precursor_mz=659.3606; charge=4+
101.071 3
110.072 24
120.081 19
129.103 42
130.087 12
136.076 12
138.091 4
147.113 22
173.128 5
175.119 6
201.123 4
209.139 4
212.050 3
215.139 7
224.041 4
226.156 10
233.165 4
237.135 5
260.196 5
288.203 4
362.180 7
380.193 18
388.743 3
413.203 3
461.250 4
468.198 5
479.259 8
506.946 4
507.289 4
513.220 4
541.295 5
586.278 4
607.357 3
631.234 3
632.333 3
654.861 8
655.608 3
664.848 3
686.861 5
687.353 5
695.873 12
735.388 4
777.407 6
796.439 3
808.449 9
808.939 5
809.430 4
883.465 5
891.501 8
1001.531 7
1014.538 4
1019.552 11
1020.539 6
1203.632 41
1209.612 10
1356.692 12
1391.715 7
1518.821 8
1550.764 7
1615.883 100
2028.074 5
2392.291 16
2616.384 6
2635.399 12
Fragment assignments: {"Imm-Q": 101.071, "Imm-H": 110.072, "Imm-F": 120.081, "y1-H2O": 129.103, "y1-NH3": 130.087, "y1": 147.113, "internal SI-CO": 173.128, "internal SI": 201.123, "internal HV-CO": 209.139, "a2": 215.139, "internal KP": 226.156, "internal HV": 237.135, "y2": 260.196, "b3-H2O": 362.180, "b3": 380.193, "y6²⁺": 388.743, "internal PSID": 413.203, "b4-H2O": 461.250, "b4": 479.259, "y12³⁺": 506.946, "b5": 607.357, "parent-H2O⁴⁺": 654.861, "y11-H2O²⁺": 686.861, "y11-NH3²⁺": 687.353, "y11²⁺": 695.873, "y13²⁺": 808.449, "y7": 891.501, "b9-H2O": 1001.531, "y17²⁺": 1014.538, "b9": 1019.552, "y8": 1020.539, "y12": 1518.821, "y13": 1615.883, "y17": 2028.074, "y20": 2392.291}
Peptide call: ELHVKPSIDPKQEIEDRVNFLK
Match confidence: 99%
Not ruled out: none close
Mods: none
Formula: C118H192N32O36
Monoisotopic mass: 2633.4177 Da
Share of listed intensity explained: 68%
Protein: NH(3)-dependent NAD(+) synthetase (nadE, P08164)

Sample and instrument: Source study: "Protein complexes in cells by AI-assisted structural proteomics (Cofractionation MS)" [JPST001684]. Derived from Bacillus subtilis subsp. subtilis str. 168. Conditions of this sample: strain: 168. Digestion protease: trypsin. Run on Q Exactive.